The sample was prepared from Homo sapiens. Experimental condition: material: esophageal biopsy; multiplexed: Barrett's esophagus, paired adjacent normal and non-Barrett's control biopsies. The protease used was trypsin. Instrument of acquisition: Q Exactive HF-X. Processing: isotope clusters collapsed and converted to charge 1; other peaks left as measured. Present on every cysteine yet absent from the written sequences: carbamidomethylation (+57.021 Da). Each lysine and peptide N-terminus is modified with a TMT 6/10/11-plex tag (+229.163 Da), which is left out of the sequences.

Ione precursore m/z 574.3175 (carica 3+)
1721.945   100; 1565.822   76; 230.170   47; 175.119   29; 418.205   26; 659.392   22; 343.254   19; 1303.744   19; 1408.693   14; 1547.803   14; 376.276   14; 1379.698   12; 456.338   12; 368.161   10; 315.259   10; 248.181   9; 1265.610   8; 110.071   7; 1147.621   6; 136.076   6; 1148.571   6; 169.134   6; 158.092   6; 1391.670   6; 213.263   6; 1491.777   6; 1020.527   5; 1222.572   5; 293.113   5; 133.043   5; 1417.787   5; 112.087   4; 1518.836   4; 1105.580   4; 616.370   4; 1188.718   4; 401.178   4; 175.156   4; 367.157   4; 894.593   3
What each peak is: 175.119 y1+ +R, 418.205 y3+ +NE, 1105.580 y7+, 1265.610 y8+ +C, 343.254 b1+ +I, 456.338 b2+ +I, 616.370 b3+ +C, 1188.718 b6+ +NTK, 1303.744 b7+ +D, 1417.787 b8+ +N, 158.092 y1-NH3+, 401.178 y3-NH3+, 315.259 a1+, 112.087 immonium R-NH3, 133.043 immonium C(cam), 230.170 tag ion
Suggested sequence: IICNTKDNER
Confidence: 0.99
Elemental formula: C66[13C]8H127N19[15N]2O23S | Calculated mass: 1719.9343 Da | Mass error: -2.1 ppm | Bonds covered: 7 of 9 | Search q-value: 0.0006 | From protein: Thioredoxin reductase 1, cytoplasmic (TXNRD1, Q16881) | Location: 575-584 | Organism: Homo sapiens | Stretches of unproven order: N4-K6